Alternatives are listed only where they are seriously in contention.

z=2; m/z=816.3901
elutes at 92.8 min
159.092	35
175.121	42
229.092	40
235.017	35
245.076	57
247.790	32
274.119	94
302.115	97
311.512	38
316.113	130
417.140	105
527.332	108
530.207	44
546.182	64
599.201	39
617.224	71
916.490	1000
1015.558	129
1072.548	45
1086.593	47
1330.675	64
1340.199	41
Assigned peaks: {"175.121": "y1 +R", "527.332": "y5", "916.490": "y8 +PYE", "1015.558": "y9 +V", "1086.593": "y10 +A", "1330.675": "y12 +DE", "302.115": "b2 +DW", "417.140": "b3 +D", "546.182": "b4 +E", "617.224": "b5 +A", "599.201": "b5-H2O", "274.119": "a2", "245.076": "int DE", "316.113": "int DEA", "159.092": "imm W"}
Peptide candidates:
1. DWDEAVPYEPGVVR 0.99
Modifications: none | Formula: C74H106N18O24 | Monoisotopic mass: 1630.7627 Da | Protein match: Tropomodulin (RvY_05966, A0A1D1UZW4) | Location: 80-93 | Precursor neutral mass: 1630.766 Da | Order taken from the database: D1-W2, P7-E9, P10-V13

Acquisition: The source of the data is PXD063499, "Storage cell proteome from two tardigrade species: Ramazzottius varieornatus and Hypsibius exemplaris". The study's record names Ramazzottius varieornatus and Hypsibius exemplaris. The digestion used trypsin. The fragmentation method was HCD, and the measurements were made on Orbitrap Exploris 480.